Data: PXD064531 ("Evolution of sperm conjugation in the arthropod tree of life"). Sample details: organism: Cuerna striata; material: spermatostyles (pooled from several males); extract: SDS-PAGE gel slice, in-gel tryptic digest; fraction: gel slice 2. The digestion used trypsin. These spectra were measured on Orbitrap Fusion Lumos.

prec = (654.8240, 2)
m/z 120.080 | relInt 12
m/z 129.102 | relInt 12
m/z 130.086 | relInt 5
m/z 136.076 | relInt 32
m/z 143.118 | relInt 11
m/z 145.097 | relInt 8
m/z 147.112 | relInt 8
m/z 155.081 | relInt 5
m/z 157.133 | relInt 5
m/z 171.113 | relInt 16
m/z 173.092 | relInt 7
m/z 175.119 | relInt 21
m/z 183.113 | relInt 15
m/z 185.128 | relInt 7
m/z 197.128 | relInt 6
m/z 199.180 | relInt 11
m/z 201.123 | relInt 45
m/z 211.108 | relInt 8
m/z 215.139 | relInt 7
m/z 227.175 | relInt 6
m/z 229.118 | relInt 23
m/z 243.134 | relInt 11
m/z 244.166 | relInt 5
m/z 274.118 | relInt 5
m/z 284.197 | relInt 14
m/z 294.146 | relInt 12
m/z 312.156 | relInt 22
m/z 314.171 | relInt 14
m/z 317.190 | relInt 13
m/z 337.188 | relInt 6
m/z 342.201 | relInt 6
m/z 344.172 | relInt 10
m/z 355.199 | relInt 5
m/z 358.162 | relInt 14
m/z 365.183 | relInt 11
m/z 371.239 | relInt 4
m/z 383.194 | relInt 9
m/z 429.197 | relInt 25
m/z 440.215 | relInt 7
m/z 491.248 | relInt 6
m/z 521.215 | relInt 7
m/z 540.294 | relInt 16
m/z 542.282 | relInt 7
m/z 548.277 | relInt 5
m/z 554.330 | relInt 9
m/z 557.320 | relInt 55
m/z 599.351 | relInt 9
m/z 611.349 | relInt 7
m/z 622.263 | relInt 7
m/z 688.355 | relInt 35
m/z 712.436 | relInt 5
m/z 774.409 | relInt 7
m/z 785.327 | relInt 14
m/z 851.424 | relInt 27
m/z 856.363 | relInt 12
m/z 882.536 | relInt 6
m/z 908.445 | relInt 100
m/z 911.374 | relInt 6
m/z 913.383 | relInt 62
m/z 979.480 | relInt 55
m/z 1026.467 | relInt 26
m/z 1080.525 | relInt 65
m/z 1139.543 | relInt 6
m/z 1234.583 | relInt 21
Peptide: EVTAGYMPVWR, probability 99%
Theoretical neutral mass: 1307.6332 Da
Bond coverage: 7 of 10
Matched peaks: y7 (908.445), y9 (1080.525), y4 (557.320), y8 (979.480), a2 (201.123), y5 (688.355), immonium Y (136.076), y6 (851.424), b2 (229.118), b3-H2O (312.156), y1 (175.119), y4-NH3 (540.294), y2-NH3 (344.172), b4-H2O (383.194), b2-H2O (211.108), TA-CO internal (145.097), TA internal (173.092), b5-H2O (440.215), PV internal (197.128), TA-H2O internal (155.081)